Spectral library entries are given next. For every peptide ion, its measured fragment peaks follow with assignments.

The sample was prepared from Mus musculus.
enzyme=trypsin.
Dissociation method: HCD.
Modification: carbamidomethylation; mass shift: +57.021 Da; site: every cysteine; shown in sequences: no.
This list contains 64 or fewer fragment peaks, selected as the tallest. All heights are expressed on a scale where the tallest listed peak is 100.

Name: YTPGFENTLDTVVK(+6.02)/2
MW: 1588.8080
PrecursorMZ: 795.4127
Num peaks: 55
105.76 7
120.08 59 immonium F
127.09 8 int(PG-CO)
135.05 8
135.06 11
135.06 8
135.12 38 y1-H2O
136.08 82 immonium Y
136.11 35 y1-NH3
145.03 6
147.11 7
148.11 8
153.13 77 y1
155.08 100 int(PG)
165.98 6
167.22 7
169.17 6
178.51 7
185.16 8
192.10 91
195.06 6
197.31 6
201.12 13 int(TV)
213.16 8
222.89 7
234.19 11 y2-H2O
237.12 81 a2
252.20 50 y2
265.12 27 b2
277.12 13 int(FE)
302.15 35 int(PGF)
346.50 7
371.18 7
403.20 9 int(TPGF)
416.40 7
431.19 49 int(PGFE)
452.32 42 y4
545.24 24 int(PGFEN)
567.34 25 y5
628.27 12
646.28 6 int(PGFENT)
663.35 77 y12^2+
680.43 14 y6
738.67 7
759.36 14
781.47 10 y7
874.39 37
895.52 38 y8
957.43 13
1024.56 41 y9
1056.50 14
1171.64 18 y10
1228.65 36 y11
1325.70 13 y12
1444.82 8
Match probability: 99%

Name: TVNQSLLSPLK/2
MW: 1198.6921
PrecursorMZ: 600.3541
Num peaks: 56
101.07 8 immonium Q
102.06 3
110.07 2
112.08 1
128.11 7
129.10 9 y1-H2O
130.09 4 y1-NH3
132.08 11
133.09 17
136.08 3
147.11 12 y1
155.12 2
173.13 100 a2
177.11 5
181.10 2
183.15 6 int(PL-CO)
185.09 2 int(SP)
201.12 22 b2
209.06 2
209.09 2
211.14 4 int(PL)
214.12 2 int(VN)
226.08 6
243.11 13 int(NQ)
260.20 3 y2
280.17 1 int(LSP-H2O)
295.10 2
296.09 1
297.16 2 b3-H2O
298.18 3 int(LSP)
312.13 6 int(NQS-H2O)
313.11 2
315.17 2 b3
330.14 3 int(NQS)
339.24 2 y3-H2O
357.25 32 y3
401.24 1 int(SLLS)
408.19 2
425.21 4 b4-H2O
426.27 3 y4-H2O
434.27 2 y8-H2O^2+
443.22 3 b4
444.28 23 y4
482.78 3
503.31 3
547.26 1
557.37 10 y5
582.37 2
670.45 7 y6
757.48 18 y7
868.52 4 y8-NH3
885.54 5 y8
895.52 2
964.55 2
982.56 5 y9-NH3
999.58 21 y9
Match probability: 99%

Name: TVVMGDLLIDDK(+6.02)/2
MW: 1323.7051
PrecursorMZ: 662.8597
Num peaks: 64
101.07 13
102.06 4
110.07 3
120.08 11
128.11 4
129.07 3
129.10 4
130.09 3
135.05 4
135.05 3
135.12 4 y1-H2O
136.08 5
136.11 4 y1-NH3
145.10 2
147.11 3
155.12 9
173.06 3 int(GD)
173.13 100 a2
173.13 2
185.16 4
190.14 2
199.18 3 int(LL-CO)
201.12 61 b2
203.12 12
208.53 2
227.10 3
227.18 4 int(LL)
229.12 4 int(DL)
246.18 4
250.61 2
255.17 2
267.16 3
268.16 12 y2
286.14 12 int(GDL)
295.87 2
300.19 14 b3
304.10 9 int(MGD)
314.14 4
316.69 2
336.71 2
368.49 2
381.67 2
383.19 12 y3
389.19 3
399.22 12 int(GDLL)
403.16 3 int(VMGD)
409.01 3
472.28 9
496.27 11 y4
530.26 5
609.35 4 y5
629.33 7
644.26 2
706.38 2
722.44 4 y6
736.39 3
763.25 3
811.51 2
894.49 17 y8
899.45 3
951.72 2
1025.52 10 y9
1106.58 2 y10-H2O
1124.59 8 y10
Match probability: 99%

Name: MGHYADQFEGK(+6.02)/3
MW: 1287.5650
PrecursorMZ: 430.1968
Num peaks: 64
89.06 6
89.10 64
98.99 84
101.07 19 immonium Q
102.06 19 immonium E
104.05 69 immonium M
106.12 7
110.07 52 immonium H
111.12 28
120.08 86 immonium F
122.07 8
127.09 8
133.06 7
135.10 11
135.12 75 y1-H2O
136.08 100 immonium Y
136.11 28 y1-NH3
138.07 7
142.09 7
149.02 21
150.07 7
153.13 43 y1
167.09 22 int(GH-CO)
178.06 20
187.11 100
192.14 20 y2-H2O
193.13 9 y2-NH3
195.09 69 int(GH)
207.11 6 int(YA-CO)
208.95 26
210.16 85 y2
210.95 9
231.12 11
235.11 10 int(YA)
244.09 10 int(DQ)
249.12 7 int(FE-CO)
254.18 22
263.10 11
266.62 8
273.14 8 int(HY-CO)
277.12 7 int(FE)
278.13 14
297.22 6
301.13 7 int(HY)
308.12 6 b3-H2O
314.13 7
321.19 55 y3-H2O
326.13 35 b3
339.20 21 y3
344.98 7
358.15 19 int(GHY)
359.03 11
365.21 14
441.19 11
461.20 9 a4
486.27 23 y4
487.19 8 int(HYAD)
489.19 8 b4
498.25 12
544.22 16
560.23 11 b5
597.30 31 y5-NH3
645.32 33
675.26 11 b6
Match probability: 99%

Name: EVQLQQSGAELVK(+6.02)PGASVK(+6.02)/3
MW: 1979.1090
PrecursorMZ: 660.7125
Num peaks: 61
136.08 39
136.11 8 y1-NH3
153.13 9 y1
160.99 3
175.52 4
183.11 38
197.13 11
199.07 6
201.12 53 a2
208.36 4
211.11 21 b2-H2O
213.09 4
213.15 4
214.16 8 int(QL-CO)
216.10 6 int(QS)
223.11 5
224.14 6
225.12 6
228.13 7 int(VQ)
229.12 5 b2
235.11 10
237.12 6
240.10 9 int(GAE-H2O)
242.15 11 int(QL)
249.16 25
253.09 8
257.12 5 int(QQ)
258.11 8 int(GAE)
263.10 7
265.12 4
283.15 9
299.14 5
313.15 7 int(PGAS)
327.13 5
338.47 4
339.17 62 b3-H2O
353.18 19
357.18 19 b3
364.15 6
381.59 5
394.21 6
451.05 6
452.25 7 b4-H2O
456.18 5
546.34 20 y6-H2O
564.35 100 y6
627.88 9 y13^2+
682.90 7 y14-H2O^2+
683.40 32 y14-NH3^2+
698.46 49 y7
725.35 8
746.93 8 y15-H2O^2+
747.43 10 y15-H2O^2+ isotope
747.92 8
797.53 22 y8
910.62 24 y9
1039.65 7 y10
1040.66 8
1254.75 20 y13
1427.45 7
1942.17 8
Match probability: 99%